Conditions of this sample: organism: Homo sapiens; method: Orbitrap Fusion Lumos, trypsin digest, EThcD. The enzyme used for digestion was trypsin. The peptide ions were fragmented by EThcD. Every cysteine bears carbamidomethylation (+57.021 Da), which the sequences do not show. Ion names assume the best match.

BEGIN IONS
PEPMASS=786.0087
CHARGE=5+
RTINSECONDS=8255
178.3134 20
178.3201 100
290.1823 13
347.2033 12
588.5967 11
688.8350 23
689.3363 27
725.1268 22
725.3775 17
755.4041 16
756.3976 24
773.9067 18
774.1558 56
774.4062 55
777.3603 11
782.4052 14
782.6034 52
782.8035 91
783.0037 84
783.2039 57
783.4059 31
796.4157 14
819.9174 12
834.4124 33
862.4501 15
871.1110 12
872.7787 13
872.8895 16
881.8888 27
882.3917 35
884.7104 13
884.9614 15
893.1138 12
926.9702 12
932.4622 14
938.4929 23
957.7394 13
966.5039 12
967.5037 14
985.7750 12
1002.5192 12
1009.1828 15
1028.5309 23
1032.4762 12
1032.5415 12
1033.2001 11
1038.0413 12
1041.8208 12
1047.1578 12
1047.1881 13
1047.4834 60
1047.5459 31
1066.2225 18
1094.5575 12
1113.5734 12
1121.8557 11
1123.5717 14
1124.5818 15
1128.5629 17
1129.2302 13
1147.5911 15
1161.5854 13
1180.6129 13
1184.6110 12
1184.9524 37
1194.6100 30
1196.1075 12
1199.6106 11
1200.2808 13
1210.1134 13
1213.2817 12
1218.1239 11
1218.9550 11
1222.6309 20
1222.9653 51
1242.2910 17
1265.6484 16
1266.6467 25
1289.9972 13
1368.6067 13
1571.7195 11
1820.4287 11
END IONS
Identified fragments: 290.1823 = c3, 347.2033 = c4, 755.4041 = c15++, 782.4052 = p-H2O^5, 782.6034 = p-NH3^5, 782.8035 = p-NH3^5 isotope, 783.0037 = p-NH3^5 2nd isotope, 783.2039 = p-NH3^5 3rd isotope, 834.4124 = y8, 862.4501 = c17++, 926.9702 = c18++, 1002.5192 = z10, 1038.0413 = z20++, 1047.1881 = z29+++, 1066.2225 = c31+++, 1184.6110 = c35+++, 1184.9524 = c35+++ isotope, 1196.1075 = c23++, 1199.6106 = y34+++, 1213.2817 = z35+++, 1222.6309 = c36+++, 1222.9653 = c36+++ isotope, 1242.2910 = z36+++, 1266.6467 = y37+++
Best match: KGSGVVTAADIQLDHDVEIVNPDHVIANLASNGALNMK
Est. probability: 90%
PTMs: none
Elemental formula: C168H277N49O57S
Calculated mass: 3925.0004 Da
Cleavages seen: 14 of 37
Precursor neutral mass: 3925.007 Da
Stretches of unproven order: V5-A9, D10-H15, D16-V17, I19-D23, H24-N28, L29-A30, N32-L35, M37-K38